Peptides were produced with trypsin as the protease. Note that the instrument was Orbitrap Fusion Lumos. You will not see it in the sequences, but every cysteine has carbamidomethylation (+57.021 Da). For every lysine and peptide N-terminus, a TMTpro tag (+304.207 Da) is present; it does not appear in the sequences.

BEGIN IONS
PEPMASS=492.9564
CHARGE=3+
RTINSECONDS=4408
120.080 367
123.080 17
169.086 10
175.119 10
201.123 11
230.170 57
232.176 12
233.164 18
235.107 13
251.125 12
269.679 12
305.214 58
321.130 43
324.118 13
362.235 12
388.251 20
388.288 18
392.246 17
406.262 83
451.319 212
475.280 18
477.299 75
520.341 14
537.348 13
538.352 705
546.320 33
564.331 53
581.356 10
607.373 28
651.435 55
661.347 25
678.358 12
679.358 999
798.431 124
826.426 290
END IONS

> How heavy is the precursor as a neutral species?
Neutral mass = 3 × (m/z − 1.00728) = 1475.847 Da.

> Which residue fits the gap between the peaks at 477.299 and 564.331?
The interval measures 87.032 and matches serine (S), residue mass 87.032.

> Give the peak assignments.
y1 451.319
y2 538.352
y2++ 269.679
y3 651.435
b1 406.262
b2 477.299
b3 564.331
b4 679.358
b5 826.426
y2-H2O 520.341
b3-H2O 546.320
b4-H2O 661.347
a5 798.431
int. IS 201.123
Imm-F 120.080
intact tag 305.214

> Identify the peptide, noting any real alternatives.
TASDFISK
Confidence: 0.99
Other contenders: none

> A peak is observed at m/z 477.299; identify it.
That's b2 at m/z 477.299, in other words the first 2 residues (TA), charge 1+.

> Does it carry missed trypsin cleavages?
The peptide contains none.

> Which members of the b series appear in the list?
b1, b2, b3, b4 and b5.

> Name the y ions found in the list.
y1, y2 and y3.